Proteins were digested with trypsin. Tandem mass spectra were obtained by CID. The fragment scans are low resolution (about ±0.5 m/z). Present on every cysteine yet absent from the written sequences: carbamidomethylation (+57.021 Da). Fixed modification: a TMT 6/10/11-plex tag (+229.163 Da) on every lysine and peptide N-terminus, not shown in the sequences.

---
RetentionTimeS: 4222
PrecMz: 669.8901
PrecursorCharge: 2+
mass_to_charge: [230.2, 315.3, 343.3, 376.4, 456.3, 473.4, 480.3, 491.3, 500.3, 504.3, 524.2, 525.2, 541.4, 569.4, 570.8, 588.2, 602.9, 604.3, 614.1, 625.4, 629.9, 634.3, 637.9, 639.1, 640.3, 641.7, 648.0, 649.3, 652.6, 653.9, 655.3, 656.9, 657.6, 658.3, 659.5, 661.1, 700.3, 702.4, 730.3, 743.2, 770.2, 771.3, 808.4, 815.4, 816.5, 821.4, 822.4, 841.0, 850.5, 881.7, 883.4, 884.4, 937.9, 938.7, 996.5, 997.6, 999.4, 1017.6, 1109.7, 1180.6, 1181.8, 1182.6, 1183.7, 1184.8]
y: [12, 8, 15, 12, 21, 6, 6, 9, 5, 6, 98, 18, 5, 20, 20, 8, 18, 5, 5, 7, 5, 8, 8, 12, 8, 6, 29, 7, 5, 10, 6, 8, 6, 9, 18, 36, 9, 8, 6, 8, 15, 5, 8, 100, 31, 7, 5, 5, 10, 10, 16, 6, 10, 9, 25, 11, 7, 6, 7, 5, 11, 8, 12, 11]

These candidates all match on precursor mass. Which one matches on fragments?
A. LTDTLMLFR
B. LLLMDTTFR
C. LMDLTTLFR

B - LLLMDTTFR.

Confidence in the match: 0.90
Assignments: a1+ (315.3); b1+ (343.3); b2+ (456.3); y4+ (524.2); y4+ isotope (525.2); a3+ (541.4); b3+ (569.4); y5+ (639.1); precursor-H2O++ (661.1); b4+ (700.3); y6+ (770.2); y6+ isotope (771.3); b5+ (815.4); b5+ isotope (816.5); y7+ (883.4); y7+ isotope (884.4); y8+ (996.5); y8+ isotope (997.6); b7-H2O+ (999.4); b7+ (1017.6)